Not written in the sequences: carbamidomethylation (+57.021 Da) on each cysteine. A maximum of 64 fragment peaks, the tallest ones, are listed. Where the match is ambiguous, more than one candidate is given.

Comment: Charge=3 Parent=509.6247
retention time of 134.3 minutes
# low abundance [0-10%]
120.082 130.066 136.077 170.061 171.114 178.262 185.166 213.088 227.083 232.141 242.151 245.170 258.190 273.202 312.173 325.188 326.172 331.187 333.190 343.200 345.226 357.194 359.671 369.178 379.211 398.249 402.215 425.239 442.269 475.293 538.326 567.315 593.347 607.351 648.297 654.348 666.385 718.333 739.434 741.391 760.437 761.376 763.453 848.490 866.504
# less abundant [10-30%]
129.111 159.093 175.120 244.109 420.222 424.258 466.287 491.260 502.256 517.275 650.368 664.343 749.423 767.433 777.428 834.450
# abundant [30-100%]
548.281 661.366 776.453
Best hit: LQTVPDLVLGASSAR [confident, 98%]
Error: +3.8 ppm
Matched intensity: 47%
Bonds covered: 11 of 14
From protein: Anthranilate synthase (trpE, Q2K5P4)
Protein positions: 100-114
Protein's organism: Rhizobium etli
Measured neutral mass: 1525.852 Da
Interpreted peaks:
ion	m/z
int(LG)	171.114
y1	175.120
int(PD)	213.088
b2	242.151
b3-H2O	325.188
b3-NH3	326.172
y7²⁺	331.187
y3	333.190
b3	343.200
y4-H2O	402.215
y4	420.222
b4-H2O	424.258
b4-NH3	425.239
b4	442.269
y5	491.260
int(PDLVL)	538.326
y6	548.281
b6	654.348
y7	661.366
a7	739.434
b7-H2O	749.423
y8	760.437
b7	767.433
b8-H2O	848.490
b8	866.504

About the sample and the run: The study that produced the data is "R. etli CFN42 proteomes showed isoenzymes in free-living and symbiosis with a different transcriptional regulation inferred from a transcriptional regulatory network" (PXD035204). Sample from Rhizobium etli CFN 42. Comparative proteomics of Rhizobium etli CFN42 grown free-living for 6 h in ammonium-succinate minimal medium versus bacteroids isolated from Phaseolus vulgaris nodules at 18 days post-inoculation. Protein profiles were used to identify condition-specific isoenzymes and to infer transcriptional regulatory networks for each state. Conditions of this sample: strain: CFN42; material: bacteroids from root nodules; setting: symbiosis with Phaseolus vulgaris; time: 18 days post-inoculation. The peptides come from proteins digested with trypsin. Instrument: LTQ (fragmentation by HCD).